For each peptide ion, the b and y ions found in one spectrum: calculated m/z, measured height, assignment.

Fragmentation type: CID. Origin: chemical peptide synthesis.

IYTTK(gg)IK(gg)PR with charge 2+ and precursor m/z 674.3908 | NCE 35
1) (272.172,68) [y2]
2) (277.155,7) [b2]
3) (378.202,6) [b3]
4) (417.740,1) [b6 2+]
5) (435.269,14) [y5 2+]
6) (479.250,7) [b4]
7) (485.793,24) [y6 2+]
8) (514.310,100) [y3]
9) (536.317,92) [y7 2+]
10) (538.809,2) [b7 2+]
11) (587.335,4) [b8 2+]
12) (617.849,59) [y8 2+]
13) (627.394,86) [y4]
14) (721.388,36) [b5]
15) (834.472,45) [b6]
16) (869.532,25) [y5]
17) (970.579,21) [y6]
18) (1071.627,29) [y7]
19) (1076.610,89) [b7]
20) (1173.663,4) [b8]
21) (1234.690,1) [y8]

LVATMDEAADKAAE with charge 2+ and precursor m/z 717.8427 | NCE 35
1) (516.285,30) [b5]
2) (533.257,20) [y5]
3) (573.279,40) [b11 2+]
4) (576.248,30) [y11 2+]
5) (604.294,30) [y6]
6) (608.798,100) [b12 2+]
7) (611.766,20) [y12 2+]
8) (644.316,80) [b13 2+]
9) (675.331,20) [y7]
10) (760.355,10) [b7]
11) (804.373,20) [y8]
12) (902.429,20) [b9]
13) (919.400,30) [y9]
14) (1017.456,20) [b10]
15) (1050.441,20) [y10]
16) (1145.551,20) [b11]
17) (1151.489,20) [y11]
18) (1216.588,80) [b12]
19) (1222.526,30) [y12]
20) (1287.625,40) [b13]

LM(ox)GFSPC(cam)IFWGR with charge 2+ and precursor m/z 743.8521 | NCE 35
1) (232.140,7) [y2]
2) (261.127,11) [b2]
3) (318.148,8) [b3]
4) (418.220,23) [y3]
5) (419.705,6) [y6 2+]
6) (465.217,11) [b4]
7) (468.231,8) [y7 2+]
8) (511.747,4) [y8 2+]
9) (552.249,15) [b5]
10) (565.288,53) [y4]
11) (585.282,4) [y9 2+]
12) (613.792,13) [y10 2+]
13) (649.301,4) [b6]
14) (678.372,12) [y5]
15) (687.310,24) [y11 2+]
16) (809.332,4) [b7]
17) (838.403,5) [y6]
18) (922.416,22) [b8]
19) (935.456,100) [y7]
20) (1022.488,64) [y8]
21) (1069.484,13) [b9]
22) (1169.556,7) [y9]
23) (1226.578,57) [y10]
24) (1255.564,12) [b10]
25) (1312.585,3) [b11]

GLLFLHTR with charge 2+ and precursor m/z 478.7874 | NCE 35
1) (171.113,10) [b2]
2) (175.119,14) [y1]
3) (263.658,3) [y4 2+]
4) (276.167,23) [y2]
5) (284.197,37) [b3]
6) (337.193,26) [y5 2+]
7) (393.735,96) [y6 2+]
8) (413.226,67) [y3]
9) (431.265,22) [b4]
10) (450.277,24) [y7 2+]
11) (526.310,74) [y4]
12) (544.349,15) [b5]
13) (673.378,100) [y5]
14) (681.408,21) [b6]
15) (782.456,6) [b7]
16) (786.462,28) [y6]

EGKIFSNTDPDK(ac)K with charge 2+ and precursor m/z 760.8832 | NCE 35
1) (315.166,3) [b3]
2) (317.218,35) [y2]
3) (373.190,2) [y6 2+]
4) (428.250,8) [b4]
5) (529.298,100) [y4]
6) (547.262,1) [y9 2+]
7) (575.319,8) [b5]
8) (602.778,1) [b11 2+]
9) (644.325,8) [y5]
10) (662.351,3) [b6]
11) (667.851,5) [y11 2+]
12) (687.830,3) [b12 2+]
13) (696.362,13) [y12 2+]
14) (745.373,6) [y6]
15) (776.394,1) [b7]
16) (859.416,8) [y7]
17) (877.441,3) [b8]
18) (946.448,26) [y8]
19) (992.468,74) [b9]
20) (1093.516,43) [y9]
21) (1204.548,30) [b11]
22) (1206.600,14) [y10]
23) (1374.654,4) [b12]

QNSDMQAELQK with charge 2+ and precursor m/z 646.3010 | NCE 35
1) (243.109,8) [b2]
2) (275.171,14) [y2]
3) (330.141,4) [b3]
4) (388.255,42) [y3]
5) (424.221,4) [y7 2+]
6) (445.168,3) [b4]
7) (481.734,4) [y8 2+]
8) (517.298,61) [y4]
9) (525.250,8) [y9 2+]
10) (576.208,6) [b5]
11) (582.272,5) [y10 2+]
12) (588.335,100) [y5]
13) (704.267,6) [b6]
14) (716.394,67) [y6]
15) (775.304,5) [b7]
16) (847.434,39) [y7]
17) (904.346,8) [b8]
18) (962.461,19) [y8]
19) (1017.431,4) [b9]
20) (1049.493,32) [y9]
21) (1145.489,9) [b10]
22) (1163.536,3) [y10]

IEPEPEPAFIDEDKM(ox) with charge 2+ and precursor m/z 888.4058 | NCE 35
1) (469.229,1) [b4]
2) (653.245,2) [y5]
3) (654.295,7) [y11 2+]
4) (766.329,2) [y6]
5) (767.343,100) [y13 2+]
6) (1081.487,6) [y9]
7) (1123.567,2) [b10]
8) (1307.582,11) [y11]
9) (1533.678,2) [y13]

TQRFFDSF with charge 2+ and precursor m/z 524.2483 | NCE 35
1) (166.086,17) [y1]
2) (230.114,5) [b2]
3) (253.118,15) [y2]
4) (267.145,1) [b4 2+]
5) (340.679,2) [b5 2+]
6) (368.145,6) [y3]
7) (386.215,9) [b3]
8) (398.193,4) [b6 2+]
9) (409.695,3) [y6 2+]
10) (441.709,46) [b7 2+]
11) (473.725,4) [y7 2+]
12) (515.214,100) [y4]
13) (533.283,5) [b4]
14) (662.282,8) [y5]
15) (680.352,15) [b5]
16) (795.378,23) [b6]
17) (818.383,12) [y6]
18) (882.410,33) [b7]

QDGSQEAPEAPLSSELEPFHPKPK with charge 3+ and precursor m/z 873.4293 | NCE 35
1) (388.146,2) [b4]
2) (425.750,2) [y7 2+]
3) (469.313,3) [y4]
4) (516.205,3) [b5]
5) (645.247,3) [b6]
6) (698.367,6) [y12 2+]
7) (716.285,5) [b7]
8) (803.435,9) [y14 2+]
9) (838.954,6) [y15 2+]
10) (850.493,13) [y7]
11) (903.475,2) [y16 2+]
12) (942.380,4) [b9]
13) (952.002,100) [y17 2+]
14) (979.536,3) [y8]
15) (987.520,55) [y18 2+]
16) (1013.417,2) [b10]
17) (1052.042,40) [y19 2+]
18) (1075.487,5) [b20 2+]
19) (1092.620,2) [y9]
20) (1116.071,16) [y20 2+]
21) (1159.587,27) [y21 2+]
22) (1188.098,37) [y22 2+]
23) (1236.588,13) [b23 2+]
24) (1308.695,1) [y11]
25) (1605.864,2) [y14]

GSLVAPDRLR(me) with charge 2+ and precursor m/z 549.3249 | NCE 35
1) (189.135,27) [y1]
2) (258.145,28) [b3]
3) (302.219,20) [y2]
4) (335.703,26) [y5 2+]
5) (357.213,21) [b4]
6) (371.222,39) [y6 2+]
7) (398.719,2) [b8 2+]
8) (420.756,25) [y7 2+]
9) (428.250,29) [b5]
10) (458.320,100) [y3]
11) (477.298,21) [y8 2+]
12) (520.814,14) [y9 2+]
13) (525.303,7) [b6]
14) (573.347,2) [y4]
15) (640.330,8) [b7]
16) (670.399,47) [y5]
17) (741.437,30) [y6]
18) (796.431,18) [b8]
19) (840.505,6) [y7]
20) (909.515,35) [b9]

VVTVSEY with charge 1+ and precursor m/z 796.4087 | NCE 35
1) (300.192,12) [b3]
2) (311.124,3) [y2]
3) (398.156,17) [y3]
4) (399.260,46) [b4]
5) (486.292,25) [b5]
6) (497.224,22) [y4]
7) (598.272,56) [y5]
8) (615.335,100) [b6]

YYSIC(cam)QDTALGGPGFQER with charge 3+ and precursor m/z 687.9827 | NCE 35
1) (304.162,7) [y2]
2) (327.134,7) [b2]
3) (367.185,71) [y6 2+]
4) (395.696,49) [y7 2+]
5) (414.166,4) [b3]
6) (424.206,36) [y8 2+]
7) (432.220,15) [y3]
8) (480.749,16) [y9 2+]
9) (527.250,9) [b4]
10) (566.791,24) [y11 2+]
11) (579.289,20) [y4]
12) (624.304,29) [y12 2+]
13) (636.310,76) [y5]
14) (733.363,87) [y6]
15) (768.349,16) [y14 2+]
16) (790.384,60) [y7]
17) (815.339,18) [b6]
18) (824.891,9) [y15 2+]
19) (847.406,100) [y8]
20) (868.407,5) [y16 2+]
21) (930.366,15) [b7]
22) (960.490,15) [y9]
23) (1031.414,5) [b8]
24) (1102.451,51) [b9]
25) (1132.575,45) [y11]
26) (1215.535,13) [b10]
27) (1272.557,9) [b11]
28) (1329.578,16) [b12]